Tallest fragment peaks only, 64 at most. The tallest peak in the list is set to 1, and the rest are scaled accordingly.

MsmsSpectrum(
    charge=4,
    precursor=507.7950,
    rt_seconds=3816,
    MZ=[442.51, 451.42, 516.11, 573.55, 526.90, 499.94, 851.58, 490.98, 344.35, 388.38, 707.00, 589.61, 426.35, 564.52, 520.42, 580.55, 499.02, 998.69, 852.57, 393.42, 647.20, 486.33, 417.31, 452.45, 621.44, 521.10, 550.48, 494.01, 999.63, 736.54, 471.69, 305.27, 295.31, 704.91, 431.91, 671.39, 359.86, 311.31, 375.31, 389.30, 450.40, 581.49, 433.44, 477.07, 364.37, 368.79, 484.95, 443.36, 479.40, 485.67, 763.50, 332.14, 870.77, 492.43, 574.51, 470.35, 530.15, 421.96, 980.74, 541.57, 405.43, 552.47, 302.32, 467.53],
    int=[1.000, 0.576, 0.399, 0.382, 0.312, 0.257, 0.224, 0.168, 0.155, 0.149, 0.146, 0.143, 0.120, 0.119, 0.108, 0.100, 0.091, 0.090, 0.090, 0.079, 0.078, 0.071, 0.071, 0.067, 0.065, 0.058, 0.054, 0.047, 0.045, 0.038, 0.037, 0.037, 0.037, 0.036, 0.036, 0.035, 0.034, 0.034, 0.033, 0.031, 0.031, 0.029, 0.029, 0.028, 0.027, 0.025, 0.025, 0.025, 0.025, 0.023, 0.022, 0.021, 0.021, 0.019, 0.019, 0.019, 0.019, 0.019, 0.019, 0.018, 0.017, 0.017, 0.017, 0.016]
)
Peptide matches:
* [+304.2071]-GSATDDFFK[+304.2071]K[+304.2071]: 99%
Calculated mass: 2027.1509 Da | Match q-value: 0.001 | Source protein: Epidermal growth factor receptor substrate 15-like 1 (EPS15L1, Q9UBC2) | Protein's organism: Homo sapiens | Observed mass: 2027.151 Da
Labelled peaks:
y1+: 451.42
y2++: 442.51
y3++: 516.11
y4++: 589.61
y5++: 647.20
b3+: 520.42
b4+: 621.44
b5+: 736.54
b5++: 368.79
b6+: 851.58
b6++: 426.35
b7+: 998.69
b7++: 499.94
b8++: 573.55
y1-H2O+: 433.44
b6-H2O++: 417.31
b7-H2O++: 490.98
b8-H2O++: 564.52
y1+ M+1: 452.45
b6+ M+1: 852.57
b7+ M+1: 999.63

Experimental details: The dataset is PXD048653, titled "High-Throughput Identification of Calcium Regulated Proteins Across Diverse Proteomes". The sample was taken from Homo sapiens. Recorded for this sample: strain: HEK293T; material: cell lysate, soluble fraction after heating; treatment: thermal gradient 42-62 °C (PISA). Protease for the digest: trypsin. Fragmentation by CID; spectra measured on Orbitrap Eclipse. MS2 resolution: low (0.5 m/z tolerance).